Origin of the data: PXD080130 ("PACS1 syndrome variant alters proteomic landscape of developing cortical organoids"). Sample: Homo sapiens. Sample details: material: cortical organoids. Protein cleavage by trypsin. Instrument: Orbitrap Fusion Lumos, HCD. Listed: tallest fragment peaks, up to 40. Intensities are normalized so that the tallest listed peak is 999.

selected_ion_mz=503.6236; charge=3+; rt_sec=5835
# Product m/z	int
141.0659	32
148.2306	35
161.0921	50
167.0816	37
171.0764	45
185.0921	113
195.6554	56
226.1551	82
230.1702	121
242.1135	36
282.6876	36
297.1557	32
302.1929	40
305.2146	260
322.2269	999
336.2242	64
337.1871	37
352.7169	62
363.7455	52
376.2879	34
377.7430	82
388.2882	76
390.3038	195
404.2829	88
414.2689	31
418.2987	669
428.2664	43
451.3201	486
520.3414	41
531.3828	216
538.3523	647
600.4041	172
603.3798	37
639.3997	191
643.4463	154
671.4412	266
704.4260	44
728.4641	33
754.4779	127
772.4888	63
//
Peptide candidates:
1. (tmtpro)-ILS(ph)ATTSK(tmtpro) [near certain, 98%]
Chemical formula: C51[13C]14H116N11[15N]4O22P
Monoisotopic mass: 1507.8508 Da
Precursor error: -1.2 ppm
Backbone bonds with an ion: 5 of 7
Taxon: Homo sapiens
Precursor neutral mass: 1507.849 Da
Order not fixed by the main ion series: S3-T5
Labelled peaks:
- 418.2987: b1
- 538.3523: y2
- 451.3201: y1
- 671.4412: b4-H3PO4
- 305.2146: tag ion
- 531.3828: b2
- 390.3038: a1
- 639.3997: y3
- 600.4041: b3-H3PO4
- 772.4888: b5-H3PO4
- 520.3414: y2-H2O